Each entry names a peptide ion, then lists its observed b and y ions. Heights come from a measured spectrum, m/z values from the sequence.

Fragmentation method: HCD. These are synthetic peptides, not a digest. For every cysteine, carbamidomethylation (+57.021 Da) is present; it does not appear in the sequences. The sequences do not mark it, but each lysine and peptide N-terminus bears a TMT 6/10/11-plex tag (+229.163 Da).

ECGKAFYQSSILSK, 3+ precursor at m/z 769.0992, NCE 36
- 359.213 27 = b1
- 376.276 67 = y1
- 463.308 95 = y2
- 467.265 23 = b4 2+
- 502.784 38 = b5 2+
- 519.243 11 = b2
- 576.318 62 = b6 2+
- 576.392 79 = y3
- 657.849 63 = b7 2+
- 689.476 33 = y4
- 721.879 100 = b8 2+
- 765.395 56 = b9 2+
- 776.508 46 = y5
- 808.911 90 = b10 2+
- 863.540 70 = y6
- 865.453 52 = b11 2+
- 894.027 10 = y12 2+
- 921.995 36 = b12 2+
- 933.523 8 = b4
- 965.511 18 = b13 2+
- 974.042 35 = y13 2+
- 991.599 32 = y7
- 1004.560 11 = b5
- 1151.628 10 = b6
- 1154.662 24 = y8
- 1301.730 15 = y9
- 1372.767 9 = y10
- 1442.750 6 = b8
- 1529.782 4 = b9
- 1616.814 3 = b10
- 1729.898 2 = b11
- 1842.982 2 = b12

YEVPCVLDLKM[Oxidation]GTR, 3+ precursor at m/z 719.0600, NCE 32
- 175.119 1 = y1
- 393.234 1 = b1
- 475.786 7 = y6 2+
- 522.276 3 = b2
- 621.345 6 = b3
- 719.391 100 = y10 2+
- 767.918 2 = y11 2+
- 838.478 1 = b10 2+
- 878.428 1 = b5
- 977.496 1 = b6
- 1205.607 3 = b8

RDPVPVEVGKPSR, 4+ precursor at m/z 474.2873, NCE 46
- 175.119 28 = y1
- 193.639 46 = b1 2+
- 251.153 100 = b2 2+
- 262.151 1 = y2
- 299.679 20 = b3 2+
- 349.213 15 = b4 2+
- 359.204 19 = y3
- 386.271 13 = b1
- 387.245 6 = y5 2+
- 397.740 22 = b5 2+
- 436.779 16 = y6 2+
- 447.274 6 = b6 2+
- 501.298 31 = b2
- 511.795 9 = b7 2+
- 550.835 14 = y8 2+
- 561.329 2 = b8 2+
- 589.840 1 = b9 2+
- 598.351 7 = b3
- 599.361 28 = y9 2+
- 648.896 1 = y10 2+
- 697.419 12 = b4
- 773.483 10 = y5
- 872.552 8 = y6
- 1001.594 11 = y7
- 1022.583 6 = b7
- 1100.662 7 = y8
- 1197.715 9 = y9

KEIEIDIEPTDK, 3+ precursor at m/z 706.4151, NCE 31
- 294.218 2 = b1 2+
- 296.679 2 = y3 2+
- 345.205 42 = y4 2+
- 358.739 14 = b2 2+
- 376.276 30 = y1
- 409.727 2 = y5 2+
- 415.281 9 = b3 2+
- 479.802 33 = b4 2+
- 491.303 8 = y2
- 536.344 15 = b5 2+
- 592.350 8 = y3
- 593.858 100 = b6 2+
- 650.400 23 = b7 2+
- 689.403 38 = y4
- 714.921 40 = b8 2+
- 763.448 1 = b9 2+
- 818.446 5 = y5
- 871.485 2 = b11 2+
- 931.530 3 = y6

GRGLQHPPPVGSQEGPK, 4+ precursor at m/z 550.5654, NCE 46
- 237.168 16 = y2 2+
- 265.679 2 = y3 2+
- 293.510 3 = b6 3+
- 325.861 5 = b7 3+
- 358.212 2 = b8 3+
- 371.232 10 = b5 2+
- 376.276 38 = y1
- 439.762 100 = b6 2+
- 443.293 2 = b2
- 473.328 26 = y2
- 488.288 23 = b7 2+
- 500.314 1 = b3
- 530.350 28 = y3
- 536.814 8 = b8 2+
- 585.341 2 = b9 2+
- 613.398 2 = b4
- 634.875 3 = b10 2+
- 659.393 7 = y4
- 663.386 2 = b11 2+
- 741.457 12 = b5
- 878.516 16 = b6

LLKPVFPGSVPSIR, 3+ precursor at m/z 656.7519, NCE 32
- 175.119 22 = y1
- 343.254 17 = b1
- 406.735 11 = y8 2+
- 407.302 67 = b3 2+
- 456.338 11 = b2
- 472.288 11 = y4
- 505.362 50 = b5 2+
- 578.897 100 = b6 2+
- 699.450 22 = b9 2+
- 715.410 6 = y7
- 748.984 28 = b10 2+
- 756.959 11 = y12 2+
- 812.462 72 = y8
- 841.026 11 = b12 2+
- 959.531 22 = y9
- 1155.652 33 = y11

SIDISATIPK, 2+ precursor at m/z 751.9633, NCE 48
- 317.202 79 = b1
- 376.276 26 = y1
- 430.286 16 = b2
- 473.328 76 = y2
- 545.313 100 = b3
- 586.413 2 = y3
- 658.397 15 = b4
- 745.429 20 = b5
- 816.466 9 = b6
- 917.514 3 = b7

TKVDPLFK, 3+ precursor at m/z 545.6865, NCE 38
- 331.218 1 = b1
- 344.742 3 = b2 2+
- 376.276 8 = y1
- 394.276 3 = b3 2+
- 451.789 100 = b4 2+
- 500.316 2 = b5 2+
- 523.344 9 = y2
- 556.858 3 = b6 2+
- 630.392 2 = b7 2+
- 636.428 2 = y3
- 733.481 42 = y4
- 848.508 2 = y5
- 902.571 4 = b4

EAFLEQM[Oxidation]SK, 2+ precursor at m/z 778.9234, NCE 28
- 359.213 98 = b1
- 376.276 47 = y1
- 430.250 86 = b2
- 463.308 51 = y2
- 577.318 98 = b3
- 610.343 19 = y3
- 690.402 81 = b4
- 738.402 100 = y4
- 819.445 91 = b5
- 867.444 44 = y5
- 947.504 47 = b6
- 980.528 32 = y6
- 1094.539 8 = b7
- 1127.597 21 = y7
- 1181.571 8 = b8
- 1198.634 33 = y8

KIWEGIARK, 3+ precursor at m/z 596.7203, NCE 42
- 266.692 5 = y2 2+
- 294.218 27 = b1 2+
- 302.211 7 = y3 2+
- 350.760 26 = b2 2+
- 358.753 2 = y4 2+
- 376.276 100 = y1
- 387.263 88 = y5 2+
- 443.799 18 = b3 2+
- 451.785 2 = y6 2+
- 508.321 28 = b4 2+
- 532.377 5 = y2
- 536.831 38 = b5 2+
- 544.824 5 = y7 2+
- 587.428 44 = b1
- 593.373 17 = b6 2+
- 601.366 19 = y8 2+
- 603.414 8 = y3
- 628.892 10 = b7 2+
- 700.512 18 = b2
- 706.943 12 = b8 2+
- 773.519 23 = y5
- 886.591 10 = b3
- 902.562 11 = y6
- 1015.634 14 = b4
- 1072.656 12 = b5
- 1088.641 18 = y7
- 1185.740 8 = b6
- 1201.725 14 = y8
- 1256.777 8 = b7

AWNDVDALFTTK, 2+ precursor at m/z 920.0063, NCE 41
- 301.207 58 = b1
- 376.276 33 = y1
- 477.323 28 = y2
- 487.287 21 = b2
- 578.371 34 = y3
- 601.330 19 = b3
- 716.357 100 = b4
- 725.440 32 = y4
- 815.425 15 = b5
- 838.524 15 = y5
- 909.561 31 = y6
- 930.452 96 = b6
- 1001.489 53 = b7
- 1024.588 16 = y7
- 1114.573 30 = b8
- 1123.656 9 = y8
- 1238.683 5 = y9
- 1261.641 12 = b9
- 1352.726 4 = y10
- 1538.805 3 = y11

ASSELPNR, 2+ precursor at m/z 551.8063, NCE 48
- 175.119 61 = y1
- 289.162 4 = y2
- 301.207 22 = b1
- 386.215 31 = y3
- 388.239 18 = b2
- 475.271 33 = b3
- 499.299 34 = y4
- 604.314 100 = b4
- 628.341 3 = y5
- 715.373 3 = y6
- 717.398 17 = b5
- 802.405 6 = y7